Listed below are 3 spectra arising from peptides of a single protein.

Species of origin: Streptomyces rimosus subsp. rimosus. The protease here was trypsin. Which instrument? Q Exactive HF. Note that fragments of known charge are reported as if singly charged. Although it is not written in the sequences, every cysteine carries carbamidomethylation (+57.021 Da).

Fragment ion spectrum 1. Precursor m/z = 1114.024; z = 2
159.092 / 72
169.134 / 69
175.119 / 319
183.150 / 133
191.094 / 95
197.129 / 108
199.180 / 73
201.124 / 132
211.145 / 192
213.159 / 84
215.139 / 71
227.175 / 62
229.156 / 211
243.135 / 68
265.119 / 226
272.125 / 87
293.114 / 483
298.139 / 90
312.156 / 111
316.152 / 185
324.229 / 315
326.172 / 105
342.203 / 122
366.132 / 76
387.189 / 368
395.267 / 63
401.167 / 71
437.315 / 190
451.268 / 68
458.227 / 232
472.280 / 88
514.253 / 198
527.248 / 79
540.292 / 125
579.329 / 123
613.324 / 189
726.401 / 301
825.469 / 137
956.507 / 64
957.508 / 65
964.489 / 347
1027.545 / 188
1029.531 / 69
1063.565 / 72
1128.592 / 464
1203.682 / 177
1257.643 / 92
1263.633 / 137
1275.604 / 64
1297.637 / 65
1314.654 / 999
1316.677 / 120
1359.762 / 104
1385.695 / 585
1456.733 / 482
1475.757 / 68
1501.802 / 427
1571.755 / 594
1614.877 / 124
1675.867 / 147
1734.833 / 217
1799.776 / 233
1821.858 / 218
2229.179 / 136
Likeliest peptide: YELSYDAAGETAMVFGALYR [99%]
Identified fragments:
| m/z | ion |
|---|---|
| 175.119 | y1 |
| 201.124 | int(LS) |
| 215.139 | int(EL-CO) |
| 243.135 | int(EL) |
| 265.119 | a2 |
| 293.114 | b2 |
| 366.132 | int(SYD) |
| 451.268 | y3 |
| 579.329 | y5 |
| 726.401 | y6 |
| 825.469 | y7 |
| 956.507 | y8 |
| 957.508 | y8 13C |
| 1027.545 | y9 |
| 1128.592 | y10 |
| 1257.643 | y11 |
| 1297.637 | y12-NH3 |
| 1314.654 | y12 |
| 1385.695 | y13 |
| 1456.733 | y14 |
| 1571.755 | y15 |
| 1734.833 | y16 |
| 1821.858 | y17 |

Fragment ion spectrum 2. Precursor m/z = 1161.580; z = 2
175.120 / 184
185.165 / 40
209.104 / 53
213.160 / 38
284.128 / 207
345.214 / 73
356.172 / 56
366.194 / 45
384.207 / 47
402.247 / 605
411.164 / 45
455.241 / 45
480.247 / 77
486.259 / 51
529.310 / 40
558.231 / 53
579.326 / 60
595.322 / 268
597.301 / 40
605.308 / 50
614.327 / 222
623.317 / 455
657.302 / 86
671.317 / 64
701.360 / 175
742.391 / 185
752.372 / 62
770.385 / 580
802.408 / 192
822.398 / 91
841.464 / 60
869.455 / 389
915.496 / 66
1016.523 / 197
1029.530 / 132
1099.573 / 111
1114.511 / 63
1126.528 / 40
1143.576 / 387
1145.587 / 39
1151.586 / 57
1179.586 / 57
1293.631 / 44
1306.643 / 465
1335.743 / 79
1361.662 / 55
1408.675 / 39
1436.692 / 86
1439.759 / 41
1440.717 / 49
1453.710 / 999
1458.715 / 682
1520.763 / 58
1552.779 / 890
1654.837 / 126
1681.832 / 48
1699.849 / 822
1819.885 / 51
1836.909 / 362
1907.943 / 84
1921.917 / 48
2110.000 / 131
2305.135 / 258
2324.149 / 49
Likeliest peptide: VLSDAHFVFYNNLTSPDGAVR [99%]
Identified fragments:
| m/z | ion |
|---|---|
| 175.120 | y1 |
| 185.165 | a2 |
| 209.104 | int(AH) |
| 213.160 | b2 |
| 356.172 | int(AHF) |
| 384.207 | int(HFV) |
| 402.247 | y4 |
| 411.164 | int(SDAH) |
| 455.241 | int(AHFV) |
| 486.259 | b5 |
| 595.322 | a6 |
| 597.301 | y6-NH3 |
| 605.308 | b6-H2O |
| 614.327 | y6 |
| 623.317 | b6 |
| 701.360 | y7 |
| 742.391 | a7 |
| 752.372 | b7-H2O |
| 770.385 | b7 |
| 802.408 | y8 |
| 841.464 | a8 |
| 869.455 | b8 |
| 915.496 | y9 |
| 1016.523 | b9 |
| 1029.530 | y10 |
| 1143.576 | y11 |
| 1151.586 | a10 |
| 1179.586 | b10 |
| 1293.631 | b11 |
| 1306.643 | y12 |
| 1436.692 | y13-NH3 |
| 1453.710 | y13 |
| 1520.763 | b13 |
| 1552.779 | y14 |
| 1681.832 | y15-H2O |
| 1699.849 | y15 |
| 1819.885 | y16-NH3 |
| 1836.909 | y16 |
| 1907.943 | y17 |
| 2110.000 | y19 |

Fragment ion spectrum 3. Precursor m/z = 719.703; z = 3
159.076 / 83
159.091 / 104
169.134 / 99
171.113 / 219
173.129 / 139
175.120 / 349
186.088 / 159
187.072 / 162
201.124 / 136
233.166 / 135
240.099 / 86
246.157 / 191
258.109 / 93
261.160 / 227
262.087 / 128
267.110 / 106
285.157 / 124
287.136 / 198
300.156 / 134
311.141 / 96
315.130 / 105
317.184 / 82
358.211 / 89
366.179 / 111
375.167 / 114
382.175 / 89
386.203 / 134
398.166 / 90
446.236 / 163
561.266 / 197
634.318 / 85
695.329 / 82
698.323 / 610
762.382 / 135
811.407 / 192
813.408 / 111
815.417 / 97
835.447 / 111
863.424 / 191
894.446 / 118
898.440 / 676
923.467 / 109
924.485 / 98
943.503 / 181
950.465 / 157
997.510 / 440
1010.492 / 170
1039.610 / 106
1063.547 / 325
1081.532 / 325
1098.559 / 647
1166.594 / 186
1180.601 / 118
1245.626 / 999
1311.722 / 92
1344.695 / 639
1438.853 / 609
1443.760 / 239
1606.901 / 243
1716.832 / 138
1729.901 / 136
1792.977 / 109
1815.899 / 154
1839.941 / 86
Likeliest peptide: LGEQTGQVVFTVSIHDAEAR [99%]
Identified fragments:
| m/z | ion |
|---|---|
| 159.076 | int(TG) |
| 171.113 | b2 |
| 173.129 | int(TV-CO) |
| 175.120 | y1 |
| 186.088 | int(GQ) |
| 187.072 | int(GE) |
| 201.124 | int(TV) |
| 240.099 | int(EQ-H2O) |
| 246.157 | y2 |
| 258.109 | int(EQ) |
| 285.157 | int(GQV) |
| 287.136 | int(QTG) |
| 300.156 | b3 |
| 315.130 | int(GEQ) |
| 366.179 | int(IHD) |
| 386.203 | int(TGQV) |
| 446.236 | y4 |
| 561.266 | y5 |
| 698.323 | y6 |
| 811.407 | y7 |
| 813.408 | b8 |
| 898.440 | y8 |
| 997.510 | y9 |
| 1081.532 | y10-NH3 |
| 1098.559 | y10 |
| 1245.626 | y11 |
| 1344.695 | y12 |
| 1443.760 | y13 |
| 1729.901 | y16 |
| 1839.941 | y17-H2O |

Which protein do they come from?
General stress protein 16U (yceD2, A0ABY3YW39).

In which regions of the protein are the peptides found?
VLSDAHFVFYNNLTSPDGAVR (54-74), LGEQTGQVVFTVSIHDAEAR (98-117), YELSYDAAGETAMVFGALYR (143-162).

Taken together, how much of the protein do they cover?
61 of the 192 residues, or 32%.